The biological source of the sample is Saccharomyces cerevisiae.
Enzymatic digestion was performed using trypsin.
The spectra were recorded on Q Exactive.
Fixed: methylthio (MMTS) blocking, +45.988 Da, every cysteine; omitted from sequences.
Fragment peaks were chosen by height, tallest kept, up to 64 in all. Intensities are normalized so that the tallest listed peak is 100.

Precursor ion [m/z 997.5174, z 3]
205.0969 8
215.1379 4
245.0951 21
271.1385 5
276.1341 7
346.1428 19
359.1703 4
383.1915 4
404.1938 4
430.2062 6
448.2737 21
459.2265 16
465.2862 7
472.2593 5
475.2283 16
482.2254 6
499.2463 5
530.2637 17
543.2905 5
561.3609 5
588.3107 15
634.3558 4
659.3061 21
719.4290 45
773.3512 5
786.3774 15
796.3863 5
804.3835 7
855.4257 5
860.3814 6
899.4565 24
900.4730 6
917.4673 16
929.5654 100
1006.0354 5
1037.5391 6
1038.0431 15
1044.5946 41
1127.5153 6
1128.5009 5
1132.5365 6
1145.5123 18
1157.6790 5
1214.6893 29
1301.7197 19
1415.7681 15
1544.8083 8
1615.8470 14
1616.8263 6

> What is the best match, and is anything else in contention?
GFAQALDTIPM[Oxidation]TLAENSGLDPIGTLSTLK
Confidence: 99%

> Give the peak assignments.
205.0969 (b2+), 215.1379 (internal TI), 245.0951 (internal PM[Oxidation]), 271.1385 (internal AQA), 276.1341 (b3+), 346.1428 (internal PM[Oxidation]T), 383.1915 (internal GLDP), 404.1938 (b4+), 448.2737 (y4+), 459.2265 (internal TIPM[Oxidation]), 465.2862 (y9++), 475.2283 (b5+), 530.2637 (internal PM[Oxidation]TLA), 561.3609 (y5+), 588.3107 (b6+), 659.3061 (internal PM[Oxidation]TLAE), 719.4290 (y7+), 786.3774 (b8-H2O+), 804.3835 (b8+), 899.4565 (b9-H2O+), 917.4673 (b9+), 929.5654 (y9+), 1037.5391 (y20++), 1038.0431 (y20++ M+1), 1044.5946 (y10+), 1157.6790 (y11+), 1214.6893 (y12+), 1301.7197 (y13+), 1415.7681 (y14+), 1544.8083 (y15+), 1615.8470 (y16+)

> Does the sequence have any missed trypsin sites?
The peptide contains none.

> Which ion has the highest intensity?
Ion: y9+. m/z: 929.5654. Corresponds to the last 9 residues (PIGTLSTLK), charge 1+.

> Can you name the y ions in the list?
y4, y5, y7, y9, y10, y11, y12, y13, y14, y15, y16 and y20.

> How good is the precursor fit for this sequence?
Expected m/z 997.5179; deviation -0.5 ppm.